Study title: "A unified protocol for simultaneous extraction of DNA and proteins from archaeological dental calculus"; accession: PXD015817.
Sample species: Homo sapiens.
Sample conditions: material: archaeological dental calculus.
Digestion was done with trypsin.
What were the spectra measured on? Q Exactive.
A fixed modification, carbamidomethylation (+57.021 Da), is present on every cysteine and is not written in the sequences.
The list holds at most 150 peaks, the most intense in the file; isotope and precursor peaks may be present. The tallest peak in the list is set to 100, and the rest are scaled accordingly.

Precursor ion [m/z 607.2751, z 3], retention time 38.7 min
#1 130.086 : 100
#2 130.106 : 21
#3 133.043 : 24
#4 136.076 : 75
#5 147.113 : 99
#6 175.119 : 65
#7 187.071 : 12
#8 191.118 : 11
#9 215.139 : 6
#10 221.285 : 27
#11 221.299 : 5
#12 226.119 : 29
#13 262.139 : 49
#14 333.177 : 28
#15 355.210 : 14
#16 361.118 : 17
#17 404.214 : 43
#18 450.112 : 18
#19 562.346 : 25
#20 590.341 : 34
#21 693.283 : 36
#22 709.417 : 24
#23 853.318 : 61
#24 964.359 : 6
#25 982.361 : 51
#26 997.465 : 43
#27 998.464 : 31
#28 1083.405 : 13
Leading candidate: RYKAAFTECCQ(deam)AADK
Confidence in the match: 99%
PTMs: deamidation on Q11
Chemical formula: C76H118N22O26S2
Theoretical neutral mass: 1818.8029 Da
Error: +0.3 ppm
Explained intensity: 71%
Backbone bonds with an ion: 9 of 14
Source protein: Albumin (ALB, P02768)
Location: 184-198
Species: Homo sapiens
Measured neutral mass: 1818.803 Da
Order taken from the database: R1-A5, C10-Q11
Peak annotations:
mz,ion
130.086,y1-17
133.043,immonium C(cam)
136.076,immonium Y
147.113,y1
187.071,int AD
262.139,y2
333.177,y3
361.118,int CQ(deam)A
404.214,y4
450.112,int ECC
562.346,a5
590.341,b5
693.283,y6
853.318,y7
964.359,y8-18
982.361,y8
1083.405,y9